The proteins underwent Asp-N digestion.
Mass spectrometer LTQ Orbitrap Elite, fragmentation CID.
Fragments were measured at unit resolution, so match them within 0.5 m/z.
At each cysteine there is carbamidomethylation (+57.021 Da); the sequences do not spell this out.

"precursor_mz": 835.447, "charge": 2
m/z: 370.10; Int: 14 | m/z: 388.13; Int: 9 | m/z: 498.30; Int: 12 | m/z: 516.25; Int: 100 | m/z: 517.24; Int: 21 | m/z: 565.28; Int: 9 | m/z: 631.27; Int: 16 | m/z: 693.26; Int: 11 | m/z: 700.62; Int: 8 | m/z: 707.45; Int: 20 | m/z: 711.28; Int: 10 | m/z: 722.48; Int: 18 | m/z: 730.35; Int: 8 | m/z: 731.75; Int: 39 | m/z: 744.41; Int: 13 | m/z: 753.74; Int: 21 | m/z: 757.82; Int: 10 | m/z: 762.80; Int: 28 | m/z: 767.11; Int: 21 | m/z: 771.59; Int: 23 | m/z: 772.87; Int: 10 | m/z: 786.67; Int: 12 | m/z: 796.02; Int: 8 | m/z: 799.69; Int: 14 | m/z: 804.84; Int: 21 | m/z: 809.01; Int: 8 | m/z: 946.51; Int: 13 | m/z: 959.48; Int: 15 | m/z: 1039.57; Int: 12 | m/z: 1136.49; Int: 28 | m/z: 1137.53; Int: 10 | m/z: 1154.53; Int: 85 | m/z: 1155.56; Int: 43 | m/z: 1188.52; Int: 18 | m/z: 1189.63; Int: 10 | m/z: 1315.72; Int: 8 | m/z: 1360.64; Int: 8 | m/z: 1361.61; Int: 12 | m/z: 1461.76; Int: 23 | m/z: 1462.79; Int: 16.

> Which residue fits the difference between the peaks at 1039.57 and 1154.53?
The interval measures 114.96 and matches aspartate (D), residue mass 115.03.

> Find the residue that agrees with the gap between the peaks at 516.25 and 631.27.
Measured gap 115.02 versus residue mass 115.03: a match to aspartate (D).

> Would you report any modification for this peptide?
No modification to report.

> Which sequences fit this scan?
HATTATQKTVDGPSKK
Match probability: 0.99

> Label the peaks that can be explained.
498.30: y5-H2O
516.25: y5
517.24: y5 M+1
565.28: b6-H2O
631.27: y6
693.26: b7-H2O
711.28: b7
722.48: y14-H2O++
730.35: y7
731.75: y14++
757.82: y15-H2O++
767.11: y15++
959.48: y9
1039.57: b10
1136.49: b11-H2O
1154.53: b11
1155.56: b11 M+1
1188.52: y11
1189.63: y11 M+1
1360.64: y13
1461.76: y14
1462.79: y14 M+1

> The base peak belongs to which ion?
m/z 516.25 is identified as y5, representing the last 5 residues (GPSKK), charge 1+.

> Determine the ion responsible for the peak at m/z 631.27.
You are looking at y6 at m/z 631.27, which corresponds to the last 6 residues (DGPSKK), charge 1+.

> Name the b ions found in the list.
b7, b10 and b11.

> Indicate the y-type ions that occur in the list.
y5, y6, y7, y9, y11, y13, y14 and y15.